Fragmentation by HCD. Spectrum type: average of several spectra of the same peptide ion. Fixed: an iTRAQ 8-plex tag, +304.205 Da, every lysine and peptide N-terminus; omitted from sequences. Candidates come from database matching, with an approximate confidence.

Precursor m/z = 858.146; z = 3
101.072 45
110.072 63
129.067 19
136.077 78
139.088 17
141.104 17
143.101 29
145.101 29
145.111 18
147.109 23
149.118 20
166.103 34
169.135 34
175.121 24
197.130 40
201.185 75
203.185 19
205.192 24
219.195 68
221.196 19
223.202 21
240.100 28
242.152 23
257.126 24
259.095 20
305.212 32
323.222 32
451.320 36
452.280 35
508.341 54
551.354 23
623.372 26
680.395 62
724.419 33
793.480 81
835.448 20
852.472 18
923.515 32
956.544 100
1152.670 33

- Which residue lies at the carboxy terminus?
  Lysine, symbol K.

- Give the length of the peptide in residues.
  The peptide has 17 residues.

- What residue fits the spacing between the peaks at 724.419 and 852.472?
  The distance between the peaks is 128.053, which fits the residue mass of glutamine (Q), 128.059.

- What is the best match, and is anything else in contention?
  FVELYPVLQQQAQTDGK (confident)

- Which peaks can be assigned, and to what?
  Imm-Q at 101.07; Imm-Y at 136.08; internal PV-CO at 169.14; internal PV at 197.13; internal LQ at 242.15; internal QQ at 257.13; cleaved tag at 305.21; y1 at 451.32; b1 at 452.28; y2 at 508.34; b2 at 551.35; y3 at 623.37; b3 at 680.40; y4 at 724.42; b4 at 793.48; y5-NH3 at 835.45; y5 at 852.47; y6 at 923.52; b5 at 956.54; b7 at 1152.67

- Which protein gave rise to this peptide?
  Cell division protein FtsQ (ftsQ, P06136), residues 223 to 239.